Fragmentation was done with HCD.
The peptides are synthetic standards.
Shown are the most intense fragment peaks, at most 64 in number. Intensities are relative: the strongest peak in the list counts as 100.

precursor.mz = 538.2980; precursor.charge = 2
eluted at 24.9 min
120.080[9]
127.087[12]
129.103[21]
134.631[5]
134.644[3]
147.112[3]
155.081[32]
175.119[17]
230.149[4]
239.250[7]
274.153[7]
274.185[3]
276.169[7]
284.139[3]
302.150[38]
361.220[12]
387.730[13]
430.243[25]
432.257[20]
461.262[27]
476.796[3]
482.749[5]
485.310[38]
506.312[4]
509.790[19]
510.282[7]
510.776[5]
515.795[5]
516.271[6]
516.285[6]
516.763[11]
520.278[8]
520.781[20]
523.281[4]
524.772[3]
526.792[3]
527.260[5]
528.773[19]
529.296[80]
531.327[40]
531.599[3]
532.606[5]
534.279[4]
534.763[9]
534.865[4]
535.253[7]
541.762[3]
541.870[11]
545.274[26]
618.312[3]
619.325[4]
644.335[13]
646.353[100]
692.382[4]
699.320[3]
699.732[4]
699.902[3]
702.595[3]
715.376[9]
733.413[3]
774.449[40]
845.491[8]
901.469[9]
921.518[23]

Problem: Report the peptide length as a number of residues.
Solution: 10 amino acid residues.

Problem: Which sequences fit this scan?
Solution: GPFKDVASVR
Certainty: confident, 99%

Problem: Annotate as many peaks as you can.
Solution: 175.12 [y1]; 274.19 [y2]; 361.22 [y3]; 432.26 [y4]; 531.33 [y5]; 646.35 [y6]; 774.45 [y7]; 387.73 [y7^2]; 921.52 [y8]; 461.26 [y8^2]; 509.79 [y9^2]; 155.08 [b2]; 302.15 [b3]; 430.24 [b4]; 545.27 [b5]; 644.34 [b6]; 715.38 [b7]; 901.47 [b9]; 284.14 [b3-18]; 527.26 [b5-18]; 127.09 [a2]; 274.15 [a3]; 529.30 [prec-18^2]; 276.17 [internal FK]; 120.08 [imm(F)]

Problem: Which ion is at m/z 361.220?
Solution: That peak, m/z 361.220, is y3: the last 3 residues (SVR), charge 1+.

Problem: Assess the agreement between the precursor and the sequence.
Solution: Theory gives m/z 538.2984; the error is then -0.7 ppm.